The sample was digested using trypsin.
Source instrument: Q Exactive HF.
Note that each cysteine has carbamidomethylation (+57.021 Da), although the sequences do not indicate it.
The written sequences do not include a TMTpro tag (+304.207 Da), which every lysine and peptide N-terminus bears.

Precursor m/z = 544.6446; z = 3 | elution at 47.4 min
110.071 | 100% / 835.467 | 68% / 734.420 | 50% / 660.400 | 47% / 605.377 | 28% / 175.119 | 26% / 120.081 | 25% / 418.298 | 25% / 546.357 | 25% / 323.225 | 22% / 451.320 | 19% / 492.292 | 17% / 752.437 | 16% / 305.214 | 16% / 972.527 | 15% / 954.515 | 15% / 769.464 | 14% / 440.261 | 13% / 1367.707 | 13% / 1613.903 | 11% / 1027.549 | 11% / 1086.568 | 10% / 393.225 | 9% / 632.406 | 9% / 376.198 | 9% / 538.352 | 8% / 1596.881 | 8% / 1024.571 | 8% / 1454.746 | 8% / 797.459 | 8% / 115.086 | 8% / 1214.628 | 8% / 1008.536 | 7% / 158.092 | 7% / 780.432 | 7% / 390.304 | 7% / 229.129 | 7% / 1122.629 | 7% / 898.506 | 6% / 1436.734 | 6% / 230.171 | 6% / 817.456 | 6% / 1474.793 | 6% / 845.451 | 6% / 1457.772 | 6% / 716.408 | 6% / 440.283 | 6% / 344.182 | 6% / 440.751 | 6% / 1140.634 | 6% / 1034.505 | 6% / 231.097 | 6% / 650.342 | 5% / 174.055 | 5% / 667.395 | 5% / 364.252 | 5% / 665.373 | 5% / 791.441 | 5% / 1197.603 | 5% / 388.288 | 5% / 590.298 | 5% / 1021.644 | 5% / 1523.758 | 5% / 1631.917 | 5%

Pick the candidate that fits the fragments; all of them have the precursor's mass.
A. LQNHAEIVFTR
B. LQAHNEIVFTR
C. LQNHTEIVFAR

C. Number of matched b and y ions: 9 for A, 5 for B and 16 for C.

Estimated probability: 99%
Peak assignments:
imm(H) 110.07
imm(F) 120.08
y1-NH3+ 158.09
y1+ 175.12
y2-NH3+ 229.13
int TE 231.10
tag ion 305.21
int TEI 344.18
y3-NH3+ 376.20
a1+ 390.30
y3+ 393.23
b1+ 418.30
b5-H2O++ 440.75
y4+ 492.29
b2+ 546.36
y5+ 605.38
a3+ 632.41
b3+ 660.40
y6-H2O+ 716.41
y6+ 734.42
a4+ 769.46
b4-NH3+ 780.43
b4+ 797.46
y7-H2O+ 817.46
y7+ 835.47
b5+ 898.51
y8-H2O+ 954.52
y8+ 972.53
b6+ 1027.55
y9+ 1086.57
b7-H2O+ 1122.63
b7+ 1140.63
y10-NH3+ 1197.60
y10+ 1214.63
prec+ 1631.92